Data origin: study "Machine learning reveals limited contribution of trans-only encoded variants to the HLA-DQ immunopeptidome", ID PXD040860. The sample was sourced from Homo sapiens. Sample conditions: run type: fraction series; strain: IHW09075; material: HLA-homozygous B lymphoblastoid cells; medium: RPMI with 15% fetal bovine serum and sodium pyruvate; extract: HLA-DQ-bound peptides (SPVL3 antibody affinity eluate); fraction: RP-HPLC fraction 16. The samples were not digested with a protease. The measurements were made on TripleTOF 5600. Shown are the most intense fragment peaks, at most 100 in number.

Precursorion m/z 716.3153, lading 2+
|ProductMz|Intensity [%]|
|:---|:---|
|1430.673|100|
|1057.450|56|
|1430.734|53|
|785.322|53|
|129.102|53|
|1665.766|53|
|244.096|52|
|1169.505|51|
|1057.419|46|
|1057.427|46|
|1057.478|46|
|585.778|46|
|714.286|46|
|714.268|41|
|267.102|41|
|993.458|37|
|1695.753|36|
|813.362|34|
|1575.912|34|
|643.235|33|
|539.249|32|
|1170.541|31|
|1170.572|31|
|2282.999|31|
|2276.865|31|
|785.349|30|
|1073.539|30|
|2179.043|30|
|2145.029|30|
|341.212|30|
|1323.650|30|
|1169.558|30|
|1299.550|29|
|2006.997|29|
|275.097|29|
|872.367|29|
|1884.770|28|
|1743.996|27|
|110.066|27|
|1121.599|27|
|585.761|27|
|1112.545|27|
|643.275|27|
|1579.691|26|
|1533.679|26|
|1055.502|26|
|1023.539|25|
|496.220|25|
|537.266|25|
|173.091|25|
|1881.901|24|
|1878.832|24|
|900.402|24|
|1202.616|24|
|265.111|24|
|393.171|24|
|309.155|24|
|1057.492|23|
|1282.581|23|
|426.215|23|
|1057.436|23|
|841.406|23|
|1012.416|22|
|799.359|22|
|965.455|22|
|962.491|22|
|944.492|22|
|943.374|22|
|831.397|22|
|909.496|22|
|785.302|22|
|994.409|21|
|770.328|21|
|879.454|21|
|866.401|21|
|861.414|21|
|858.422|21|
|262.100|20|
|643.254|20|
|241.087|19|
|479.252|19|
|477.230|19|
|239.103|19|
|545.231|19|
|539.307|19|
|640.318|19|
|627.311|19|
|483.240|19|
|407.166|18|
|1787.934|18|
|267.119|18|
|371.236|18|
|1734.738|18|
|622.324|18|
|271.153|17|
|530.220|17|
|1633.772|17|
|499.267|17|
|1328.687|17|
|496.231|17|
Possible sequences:
#1 HESAAM(+15.99)AASANIEN (0.99)
Modified residues: oxidation on M6; Cleavages seen: 10 of 13; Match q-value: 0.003; From protein: Porimin (TMEM123, Q8N131); Residues: 27-40
Fragment assignments: y2 = 262.100, b2 = 267.102, b5 = 496.220, b6 = 643.254, b7 = 714.286, b8 = 785.322, b8++ = 393.171, b9 = 872.367, b10 = 943.374, b11 = 1057.436, b12 = 1170.541, b12++ = 585.761, b13 = 1299.550, y2-H2O = 244.096, b4-H2O = 407.166, b13-NH3 = 1282.581